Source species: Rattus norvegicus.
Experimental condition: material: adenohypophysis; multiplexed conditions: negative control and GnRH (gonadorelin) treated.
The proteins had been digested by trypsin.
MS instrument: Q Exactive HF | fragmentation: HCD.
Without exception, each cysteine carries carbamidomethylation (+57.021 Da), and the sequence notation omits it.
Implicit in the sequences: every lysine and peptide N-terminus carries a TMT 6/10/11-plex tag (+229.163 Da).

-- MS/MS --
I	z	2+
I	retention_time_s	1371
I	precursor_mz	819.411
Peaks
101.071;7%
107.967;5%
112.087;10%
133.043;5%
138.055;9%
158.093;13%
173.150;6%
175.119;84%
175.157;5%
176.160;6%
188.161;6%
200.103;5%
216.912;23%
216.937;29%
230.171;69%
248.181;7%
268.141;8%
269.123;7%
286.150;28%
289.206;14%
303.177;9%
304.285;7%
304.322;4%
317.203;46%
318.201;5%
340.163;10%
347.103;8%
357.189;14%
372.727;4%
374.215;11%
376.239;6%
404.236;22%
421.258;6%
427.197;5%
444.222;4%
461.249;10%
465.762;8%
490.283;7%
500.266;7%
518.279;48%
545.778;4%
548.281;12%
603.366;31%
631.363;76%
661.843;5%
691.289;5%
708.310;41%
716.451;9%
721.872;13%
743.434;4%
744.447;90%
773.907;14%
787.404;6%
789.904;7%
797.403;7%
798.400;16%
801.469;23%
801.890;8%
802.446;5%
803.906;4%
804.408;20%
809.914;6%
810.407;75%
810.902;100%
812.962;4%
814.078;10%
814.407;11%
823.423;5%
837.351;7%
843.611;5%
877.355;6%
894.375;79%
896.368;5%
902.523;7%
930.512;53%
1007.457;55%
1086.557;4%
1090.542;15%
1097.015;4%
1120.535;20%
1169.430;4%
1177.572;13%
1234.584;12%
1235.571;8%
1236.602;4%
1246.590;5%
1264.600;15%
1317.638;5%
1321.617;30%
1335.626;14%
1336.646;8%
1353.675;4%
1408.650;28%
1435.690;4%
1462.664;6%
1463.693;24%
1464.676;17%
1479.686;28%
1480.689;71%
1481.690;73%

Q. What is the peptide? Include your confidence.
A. SSNLLGECSSAQR [confident, 99%]

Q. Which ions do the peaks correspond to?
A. 101.071 -> immonium Q, 112.087 -> immonium R-NH3, 133.043 -> immonium C(cam), 158.093 -> y1-NH3, 175.119 -> y1, 200.103 -> int. AQ, 230.171 -> tag ion, 286.150 -> y2-NH3, 289.206 -> a1, 303.177 -> y2, 317.203 -> b1, 347.103 -> int. GEC, 357.189 -> y3-NH3, 374.215 -> y3, 376.239 -> a2, 404.236 -> b2, 444.222 -> y4-NH3, 461.249 -> y4, 490.283 -> a3, 500.266 -> b3-H2O, 518.279 -> b3, 548.281 -> y5, 603.366 -> a4, 631.363 -> b4, 691.289 -> y6-NH3, 708.310 -> y6, 716.451 -> a5, 744.447 -> b5, 801.469 -> b6, 810.407 -> p-H2O++, 810.902 -> p-NH3++, 837.351 -> y7, 877.355 -> y8-NH3, 894.375 -> y8, 930.512 -> b7, 1007.457 -> y9, 1090.542 -> b8, 1120.535 -> y10, 1177.572 -> b9, 1234.584 -> y11, 1246.590 -> b10-H2O, 1264.600 -> b10, 1317.638 -> b11-H2O, 1321.617 -> y12, 1463.693 -> b12

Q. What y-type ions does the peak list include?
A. y1, y2, y3, y4, y5, y6, y7, y8, y9, y10, y11 and y12.